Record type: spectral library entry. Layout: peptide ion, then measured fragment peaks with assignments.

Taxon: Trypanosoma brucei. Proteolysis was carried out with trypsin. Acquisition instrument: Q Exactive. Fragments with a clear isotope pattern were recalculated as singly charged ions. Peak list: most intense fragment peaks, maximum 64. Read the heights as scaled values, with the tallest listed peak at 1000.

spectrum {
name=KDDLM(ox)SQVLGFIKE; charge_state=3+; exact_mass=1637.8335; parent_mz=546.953
1) 101.071|161 imm. Q
2) 102.055|202 imm. E
3) 104.053|59 imm. M
4) 110.072|183
5) 120.081|768 imm. F
6) 129.066|47
7) 129.103|1000
8) 130.066|281 y2-NH3++
9) 130.086|148
10) 133.043|45
11) 133.086|271
12) 136.076|576
13) 141.066|49
14) 141.102|52
15) 143.118|174
16) 147.113|268
17) 157.134|66
18) 158.093|68
19) 159.077|52
20) 159.092|166
21) 159.113|59
22) 171.113|54
23) 171.150|58
24) 173.129|802
25) 175.119|366
26) 177.114|44
27) 183.149|56
28) 185.130|44
29) 185.165|170
30) 186.088|48
31) 187.107|101
32) 198.087|43
33) 199.181|98
34) 201.124|181
35) 213.161|134
36) 216.098|101
37) 242.186|175
38) 251.104|42
39) 261.158|41
40) 272.175|65
41) 276.156|437 y2+
42) 301.188|41
43) 312.653|67
44) 318.181|286 int LGF
45) 389.238|102 y3+
46) 402.284|50
47) 472.242|194 b4+
48) 517.308|47
49) 529.288|127
50) 555.277|57 b5-CH4SO+
51) 578.317|43
52) 593.330|452 y5+
53) 619.277|391 b5+
54) 630.389|49
55) 706.305|48 b6+
56) 706.414|184 y6+
57) 777.459|58
58) 805.483|88 y7+
59) 816.356|93 b7-H2O+
60) 834.364|228 b7+
61) 864.484|153
62) 933.435|162 b8+
63) 935.526|126
64) 1082.594|130
}
Confidence: firm

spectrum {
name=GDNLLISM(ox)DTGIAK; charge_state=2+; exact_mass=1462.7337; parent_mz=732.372
1) 101.072|148
2) 110.072|219
3) 120.081|280
4) 129.102|309 y1-H2O+
5) 130.087|105 y1-NH3+
6) 136.076|772
7) 147.113|175 y1+
8) 158.092|53
9) 159.092|149
10) 173.128|52
11) 175.120|324
12) 183.113|48
13) 185.093|53
14) 185.165|171
15) 186.087|49
16) 199.180|118
17) 201.123|164 y2-NH3+
18) 207.113|50
19) 212.102|124
20) 213.161|45
21) 216.098|118
22) 237.135|96
23) 249.123|57
24) 272.171|161
25) 287.099|326 b3+
26) 287.134|54
27) 372.189|244 a4+
28) 400.183|123 b4+
29) 434.192|100
30) 441.201|48
31) 447.232|49
32) 468.245|192
33) 489.306|68 y5+
34) 496.240|81 b5-NH3+
35) 505.230|134
36) 560.279|198
37) 584.294|51
38) 659.347|45
39) 661.329|140
40) 689.361|46
41) 698.333|132
42) 745.367|48
43) 751.351|57
44) 774.393|662
45) 811.409|172
46) 838.401|389 y8+
47) 839.915|61
48) 882.929|174
49) 883.459|187
50) 887.477|182
51) 907.424|52
52) 927.461|80
53) 940.449|91
54) 951.484|217 y9+
55) 994.456|201
56) 1000.558|128
57) 1011.495|181
58) 1064.558|191 y10+
59) 1174.552|47
60) 1265.670|1000
61) 1420.721|229
62) 1444.680|232
63) 1851.885|338
64) 1964.958|405
}
Confidence: firm

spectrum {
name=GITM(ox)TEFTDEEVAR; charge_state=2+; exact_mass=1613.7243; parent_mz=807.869
1) 101.071|36
2) 102.055|41 imm. E
3) 110.072|72
4) 116.637|23
5) 120.081|162 imm. F
6) 129.102|166
7) 136.076|285
8) 138.055|25
9) 143.118|309 a2+
10) 147.113|68
11) 151.063|26
12) 152.789|21
13) 157.097|46
14) 159.093|34
15) 171.078|27
16) 171.113|125 b2+
17) 173.129|30
18) 175.119|169 y1+
19) 185.093|109
20) 187.108|24
21) 201.124|27
22) 213.087|54
23) 214.053|161
24) 215.139|33 int IT
25) 226.155|31
26) 231.078|69 int TM(ox)-H2O
27) 244.165|108 a3+
28) 246.157|207 y2+
29) 249.091|312 int TM(ox)
30) 254.150|155 b3-H2O+
31) 272.160|76 b3+
32) 284.157|35
33) 292.200|23
34) 311.171|23
35) 332.127|34 int TM(ox)T-H2O
36) 345.224|107 y3+
37) 350.140|52 int TM(ox)T
38) 355.198|25 b4-CH4SO+
39) 401.183|58 b4-H2O+
40) 474.269|60 y4+
41) 589.767|93 y10-H2O++
42) 603.313|341 y5+
43) 660.807|33
44) 664.785|29
45) 682.313|31
46) 690.814|30
47) 718.329|157 y6+
48) 761.675|50
49) 767.383|30
50) 819.383|562 y7+
51) 880.568|49
52) 966.453|1000 y8+
53) 1077.469|51 y9-H2O+
54) 1095.501|292 y9+
55) 1096.484|235
56) 1109.059|30
57) 1178.510|60
58) 1196.546|784 y10+
59) 1343.566|31 y11+
60) 1380.609|33
61) 1426.612|126 y12-H2O+
}
Confidence: firm

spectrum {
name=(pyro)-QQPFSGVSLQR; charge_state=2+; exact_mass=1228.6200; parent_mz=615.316
1) 101.072|123 imm. Q
2) 102.055|119
3) 110.072|486
4) 120.081|458 imm. F
5) 129.066|155
6) 129.103|542
7) 130.087|216
8) 136.076|646
9) 141.103|147
10) 147.113|328
11) 159.092|347
12) 159.113|241
13) 169.097|263
14) 175.119|550 y1+
15) 183.149|159
16) 185.165|426
17) 187.108|185
18) 211.009|123
19) 211.145|131
20) 213.160|365
21) 214.119|426
22) 215.139|267
23) 217.134|516
24) 226.119|162
25) 238.119|130
26) 243.133|212
27) 245.129|191
28) 249.160|332
29) 256.129|290
30) 260.197|194
31) 312.180|125
32) 331.162|135
33) 332.162|142
34) 400.161|134
35) 411.245|111
36) 460.276|227
37) 503.292|450 y4+
38) 510.315|144
39) 566.327|111
40) 610.336|196
41) 630.383|245
42) 659.384|488 y6+
43) 685.370|432
44) 687.392|124
45) 701.420|285
46) 723.414|112
47) 746.416|875 y7+
48) 753.422|179
49) 765.426|563
50) 772.458|465
51) 794.442|151
52) 798.456|130
53) 824.453|201
54) 855.472|1000
55) 873.480|328
56) 893.481|288 y8+
57) 901.499|429
58) 903.458|144
59) 903.468|381
60) 972.525|127 y9-H2O+
61) 990.540|342 y9+
62) 1041.573|397
63) 1050.543|382
64) 1128.594|149
}
Confidence: firm